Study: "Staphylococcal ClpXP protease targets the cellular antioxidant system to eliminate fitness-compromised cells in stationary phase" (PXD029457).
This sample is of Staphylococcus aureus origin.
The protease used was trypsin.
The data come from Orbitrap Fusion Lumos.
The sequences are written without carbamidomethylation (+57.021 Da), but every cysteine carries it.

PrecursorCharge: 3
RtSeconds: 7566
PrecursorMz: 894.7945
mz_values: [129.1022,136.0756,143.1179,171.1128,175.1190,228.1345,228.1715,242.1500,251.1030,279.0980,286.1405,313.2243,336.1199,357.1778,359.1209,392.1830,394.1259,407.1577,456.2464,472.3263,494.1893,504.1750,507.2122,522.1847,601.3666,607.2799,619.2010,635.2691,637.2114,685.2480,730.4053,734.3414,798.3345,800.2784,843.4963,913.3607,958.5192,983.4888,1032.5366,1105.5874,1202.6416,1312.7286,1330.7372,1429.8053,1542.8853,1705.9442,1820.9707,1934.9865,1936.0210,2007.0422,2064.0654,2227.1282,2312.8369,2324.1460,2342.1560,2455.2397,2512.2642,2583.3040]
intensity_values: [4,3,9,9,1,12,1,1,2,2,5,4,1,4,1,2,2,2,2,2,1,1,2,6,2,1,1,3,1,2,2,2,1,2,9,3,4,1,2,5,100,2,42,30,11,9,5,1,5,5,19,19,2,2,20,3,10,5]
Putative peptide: VAGLDYGADDYIVKPFDIEELLAR, 99%
Calculated monoisotopic mass: 2681.3588 Da
Share of listed intensity explained: 91%
Taxon: Staphylococcus aureus
Measured neutral mass: 2681.362 Da
Residues whose order the peaks leave open: L22-A23
Labelled peaks: Y immonium at 136.0756 | a2+ at 143.1179 | b2+ at 171.1128 | y1+ at 175.1190 | b3+ at 228.1345 | internal-VK at 228.1715 | internal-AGL at 242.1500 | internal-DY-CO at 251.1030 | internal-DY at 279.0980 | internal-GLD at 286.1405 | internal-DYG at 336.1199 | internal-AGLD at 357.1778 | internal-GADD at 359.1209 | internal-LDY at 392.1830 | internal-DDY at 394.1259 | internal-DYGA at 407.1577 | b5+ at 456.2464 | y4+ at 472.3263 | internal-DDYI at 507.2122 | y5+ at 601.3666 | y6+ at 730.4053 | y7+ at 843.4963 | y8+ at 958.5192 | y18++ at 1032.5366 | y9+ at 1105.5874 | y10+ at 1202.6416 | y11-H2O+ at 1312.7286 | y11+ at 1330.7372 | y12+ at 1429.8053 | y13+ at 1542.8853 | y14+ at 1705.9442 | y15+ at 1820.9707 | y16+ at 1936.0210 | y17+ at 2007.0422 | y18+ at 2064.0654 | y19+ at 2227.1282 | b21+ at 2324.1460 | y20+ at 2342.1560 | y21+ at 2455.2397 | y22+ at 2512.2642 | y23+ at 2583.3040